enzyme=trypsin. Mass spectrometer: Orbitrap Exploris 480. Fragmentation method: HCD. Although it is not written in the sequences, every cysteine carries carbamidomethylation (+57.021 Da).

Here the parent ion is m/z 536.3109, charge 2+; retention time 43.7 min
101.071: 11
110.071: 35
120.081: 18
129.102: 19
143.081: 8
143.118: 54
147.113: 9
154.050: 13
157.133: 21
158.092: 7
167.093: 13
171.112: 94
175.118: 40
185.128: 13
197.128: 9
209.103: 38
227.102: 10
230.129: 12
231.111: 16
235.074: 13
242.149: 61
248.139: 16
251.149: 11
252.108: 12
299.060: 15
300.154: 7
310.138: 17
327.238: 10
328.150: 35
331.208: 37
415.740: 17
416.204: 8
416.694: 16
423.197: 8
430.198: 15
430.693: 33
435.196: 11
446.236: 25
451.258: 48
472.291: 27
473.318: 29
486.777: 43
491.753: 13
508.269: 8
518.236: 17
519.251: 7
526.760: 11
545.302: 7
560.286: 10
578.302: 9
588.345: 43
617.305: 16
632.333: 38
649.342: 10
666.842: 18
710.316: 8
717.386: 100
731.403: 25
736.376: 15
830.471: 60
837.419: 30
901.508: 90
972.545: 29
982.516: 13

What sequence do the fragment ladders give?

For the precursor at m/z 536.3109 in charge state 2+, the neutral mass is 1070.607 Da.

y ladder, read from the C-terminal end, beginning with water plus a proton (19.018):
y1 175.118: +156.100 = R
y ion 473.318: +298.200 = an unresolved gap
y ion 588.345: +115.027 = D
y ion 717.386: +129.041 = E
y ion 830.471: +113.085 = L/I
y ion 901.508: +71.037 = A
y ion 972.545: +71.037 = A
Between the last y ion and the whole peptide (MH+): 99.07 = V

b ions read from the N-terminal end; the starting point is a proton (1.007):
b2 171.112: +170.105 = a gap (could be A + V, or G + L/I, in either order)
b3 242.149: +71.037 = A

Putting the steps together: VAALED[298.200]R. This is not a full sequence. Read L as L or I.

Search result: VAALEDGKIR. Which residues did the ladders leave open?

GKI weighs 298.200, for the gap of 298.200.
Peptide mass: 1070.608 Da (calculated).

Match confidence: 99%
Interpreted peaks:
m/z 717.386: y6
m/z 171.112: b2
m/z 901.508: y8
m/z 242.149: b3
m/z 830.471: y7
m/z 143.118: a2
m/z 451.258: y8²⁺
m/z 588.345: y5
m/z 486.777: y9²⁺
m/z 175.118: y1
m/z 473.318: y4
m/z 972.545: y9
m/z 157.133: int(AL-CO)
m/z 415.740: y7²⁺
m/z 185.128: int(AL)
m/z 143.081: int(AA)
m/z 158.092: y1-NH3